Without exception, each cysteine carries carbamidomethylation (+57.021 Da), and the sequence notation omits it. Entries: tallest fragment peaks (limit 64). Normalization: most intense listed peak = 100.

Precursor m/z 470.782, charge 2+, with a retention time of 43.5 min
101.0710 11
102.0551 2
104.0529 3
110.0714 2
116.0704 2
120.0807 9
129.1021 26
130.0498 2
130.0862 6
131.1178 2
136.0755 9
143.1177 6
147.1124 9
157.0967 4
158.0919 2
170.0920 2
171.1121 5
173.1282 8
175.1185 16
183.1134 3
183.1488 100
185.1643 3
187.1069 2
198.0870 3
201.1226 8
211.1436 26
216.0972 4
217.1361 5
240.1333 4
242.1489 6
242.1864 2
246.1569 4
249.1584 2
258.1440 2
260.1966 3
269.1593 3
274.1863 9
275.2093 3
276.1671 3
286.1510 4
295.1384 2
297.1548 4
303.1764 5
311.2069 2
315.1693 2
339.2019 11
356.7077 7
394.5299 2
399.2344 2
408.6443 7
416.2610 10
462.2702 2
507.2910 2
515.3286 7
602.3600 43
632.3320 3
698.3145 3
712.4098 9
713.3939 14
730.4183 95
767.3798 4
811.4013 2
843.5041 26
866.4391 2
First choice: PIQSVLQR - 99%
Mods: none
Monoisotopic mass: 939.5502 Da
Explained intensity: 69%
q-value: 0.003
Matched peaks: 183.1488 -> a2; 730.4183 -> y6; 602.3600 -> y5; 211.1436 -> b2; 843.5041 -> y7; 175.1185 -> y1; 713.3939 -> y6-NH3; 339.2019 -> b3; 101.0710 -> immonium Q; 416.2610 -> y3; 712.4098 -> y6-H2O; 356.7077 -> y6-H2O++; 515.3286 -> y4; 242.1489 -> internal IQ; 303.1764 -> y2; 216.0972 -> internal QS; 286.1510 -> y2-NH3; 198.0870 -> internal QS-H2O; 158.0919 -> y1-NH3; 462.2702 -> p-NH3++; 399.2344 -> y3-NH3; 187.1069 -> internal SV; 311.2069 -> a3; 507.2910 -> b5-H2O

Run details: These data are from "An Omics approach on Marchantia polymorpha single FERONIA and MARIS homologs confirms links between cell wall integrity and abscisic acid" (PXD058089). The sample material stems from Marchantia polymorpha. Sample conditions: run type: fraction series; material: thallus with rhizoids; pooled conditions: Tak-1, Tak-2, Mpfer-1, Mpmri-1; extract: strong cation exchange fractionation; fraction: SCX fraction 6. Proteolysis was carried out with trypsin. Instrument: Q Exactive Plus, HCD.